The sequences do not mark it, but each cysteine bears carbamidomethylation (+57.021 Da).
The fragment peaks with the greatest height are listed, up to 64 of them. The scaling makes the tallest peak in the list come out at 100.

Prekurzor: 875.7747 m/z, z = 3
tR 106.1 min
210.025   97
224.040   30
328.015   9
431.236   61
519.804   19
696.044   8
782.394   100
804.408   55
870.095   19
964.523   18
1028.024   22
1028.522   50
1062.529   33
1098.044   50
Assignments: 431.236 -> y3 +QQR, 1062.529 -> y9, 1028.024 -> y19²⁺, 804.408 -> y22³⁺ +RAE, 782.394 -> b15²⁺, 1098.044 -> b21²⁺, 870.095 -> precursor-NH3³⁺, 1028.522 -> y19²⁺ 13C
Proposed peptide: VDRAEPAQSGLARPDNAFLADQQR
Assignment confidence: 0.60

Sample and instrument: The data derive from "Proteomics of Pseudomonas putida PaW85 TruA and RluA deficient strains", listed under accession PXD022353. The biological source of the sample is Pseudomonas putida KT2440. Sample conditions: strain: PaW85 (KT2440 isogenic); material: whole cells; genotype: truA deletion; medium: M9 glucose + casamino acids; time: mid-log phase. Cleavage enzyme: trypsin. What were the spectra measured on? LTQ Orbitrap XL.